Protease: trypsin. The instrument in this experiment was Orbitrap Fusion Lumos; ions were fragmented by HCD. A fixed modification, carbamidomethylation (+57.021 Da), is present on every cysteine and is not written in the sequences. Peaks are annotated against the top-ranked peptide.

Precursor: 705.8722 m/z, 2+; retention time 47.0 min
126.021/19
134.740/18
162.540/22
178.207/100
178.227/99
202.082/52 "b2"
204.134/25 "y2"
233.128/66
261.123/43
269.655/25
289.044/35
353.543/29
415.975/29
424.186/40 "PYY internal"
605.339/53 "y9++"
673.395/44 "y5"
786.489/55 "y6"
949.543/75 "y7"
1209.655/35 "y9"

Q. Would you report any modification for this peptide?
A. Yes, this peptide carries a diglycine remnant of ubiquitin on K8.

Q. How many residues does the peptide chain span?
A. It contains 11 residues.

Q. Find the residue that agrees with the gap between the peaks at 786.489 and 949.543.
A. The spacing of 163.054 matches tyrosine (Y), whose residue mass is 163.063.

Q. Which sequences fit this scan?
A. SNPYYIVK(+114.04)QGK, 95%

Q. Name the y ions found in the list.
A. y2, y5, y6, y7 and y9.

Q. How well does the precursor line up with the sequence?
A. The m/z should be 705.8724 in theory, so the error is -0.3 ppm.

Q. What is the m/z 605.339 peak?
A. The ion y9++ gives the peak at m/z 605.339; it corresponds to the last 9 residues (PYYIVKQGK), charge 2+.

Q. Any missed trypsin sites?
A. None present.